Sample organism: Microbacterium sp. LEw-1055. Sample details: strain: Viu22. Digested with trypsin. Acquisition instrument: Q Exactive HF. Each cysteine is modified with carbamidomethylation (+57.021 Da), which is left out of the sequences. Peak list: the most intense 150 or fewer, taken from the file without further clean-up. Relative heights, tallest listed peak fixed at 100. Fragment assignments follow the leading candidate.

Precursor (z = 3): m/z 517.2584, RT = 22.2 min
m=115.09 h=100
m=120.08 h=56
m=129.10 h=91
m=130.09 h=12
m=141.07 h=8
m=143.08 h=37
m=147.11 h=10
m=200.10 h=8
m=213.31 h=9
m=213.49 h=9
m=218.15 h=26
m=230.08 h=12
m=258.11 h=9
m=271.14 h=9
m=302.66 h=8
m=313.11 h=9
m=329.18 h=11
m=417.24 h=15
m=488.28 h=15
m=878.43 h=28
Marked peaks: y1 = 147.11, y2 = 218.15, y4 = 417.24, y5 = 488.28, y9 = 878.43, b2 = 143.08, b3 = 258.11, y1-H2O = 129.10, y1-NH3 = 130.09, y3-NH3 = 329.18, a2 = 115.09, int AQ = 200.10, int DN = 230.08, int AAQ = 271.14, F immonium = 120.08
Assignment: AADNTAKGGEFAAQAK 0.90
Mods: none
Formula: C65H104N20O24
Cleavages seen: 7 of 15
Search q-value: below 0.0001
Neutral mass: 1548.753 Da
Residues the ladder does not order: N4-K7, G8-F11, A13-Q14